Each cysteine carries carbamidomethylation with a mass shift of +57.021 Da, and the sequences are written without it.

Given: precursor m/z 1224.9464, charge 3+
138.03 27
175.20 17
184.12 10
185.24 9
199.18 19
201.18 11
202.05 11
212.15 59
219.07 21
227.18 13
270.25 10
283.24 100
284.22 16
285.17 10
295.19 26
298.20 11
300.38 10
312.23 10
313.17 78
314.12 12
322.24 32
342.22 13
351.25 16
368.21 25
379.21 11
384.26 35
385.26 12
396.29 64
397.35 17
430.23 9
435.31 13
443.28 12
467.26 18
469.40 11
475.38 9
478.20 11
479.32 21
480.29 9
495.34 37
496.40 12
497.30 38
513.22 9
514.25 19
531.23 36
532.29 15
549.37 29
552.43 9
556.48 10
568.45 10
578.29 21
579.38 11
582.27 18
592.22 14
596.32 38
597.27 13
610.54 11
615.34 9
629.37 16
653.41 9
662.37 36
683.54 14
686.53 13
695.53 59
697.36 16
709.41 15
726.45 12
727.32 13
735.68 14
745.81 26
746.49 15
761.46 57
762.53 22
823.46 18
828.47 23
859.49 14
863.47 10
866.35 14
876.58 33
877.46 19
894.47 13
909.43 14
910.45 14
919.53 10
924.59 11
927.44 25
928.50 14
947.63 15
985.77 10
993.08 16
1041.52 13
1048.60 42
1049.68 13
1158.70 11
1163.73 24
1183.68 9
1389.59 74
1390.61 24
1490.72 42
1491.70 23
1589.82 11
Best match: AM(ox)PNTPSLVNAGMTSVTPNALVTPEDTADVLNIFR
Est. probability: 99%
Elemental formula: C158H258N42O54S2; Mass error: -0.0 ppm; Bond coverage: 20 of 34; Residues whose order the peaks leave open: A1-M2, P3-N4, P6-L8, A11-T17, P18-L21, P24-E25
Peak labels: 175.20 = y1 +R | 322.24 = y2 +F | 435.31 = y3 +I | 549.37 = y4 +N | 662.37 = y5 +L | 761.46 = y6 +V | 876.58 = y7 +D | 947.63 = y8 +A | 1048.60 = y9 +T | 1163.73 = y10 +D | 582.27 = y10++ | 1389.59 = y12 +PE | 695.53 = y12++ | 1490.72 = y13 +T | 1589.82 = y14 +V | 993.08 = y18++ | 219.07 = b2 +AM(ox) | 430.23 = b4 +PN | 531.23 = b5 +T | 828.47 = b8 +PSL | 927.44 = b9 +V | 1041.52 = b10 +N | 859.49 = y7-NH3 | 513.22 = b5-H2O | 514.25 = b5-NH3 | 909.43 = b9-H2O | 910.45 = b9-NH3 | 762.53 = y6 iso1 | 877.46 = y7 iso1 | 928.50 = b9 iso1 | 1049.68 = y9 iso1 | 1390.61 = y12 iso1 | 1491.70 = y13 iso1

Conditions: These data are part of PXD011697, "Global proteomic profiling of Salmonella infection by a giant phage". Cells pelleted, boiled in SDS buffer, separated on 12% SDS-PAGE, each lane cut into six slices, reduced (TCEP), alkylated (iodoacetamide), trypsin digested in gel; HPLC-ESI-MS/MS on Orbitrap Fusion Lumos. Sample details: organism: Salmonella enterica serovar Typhimurium; material: cells; medium: M9CA medium with glucose. The digesting enzyme was trypsin. Run on Orbitrap Fusion Lumos. Fragment masses are of low resolution, good to about 0.5 m/z.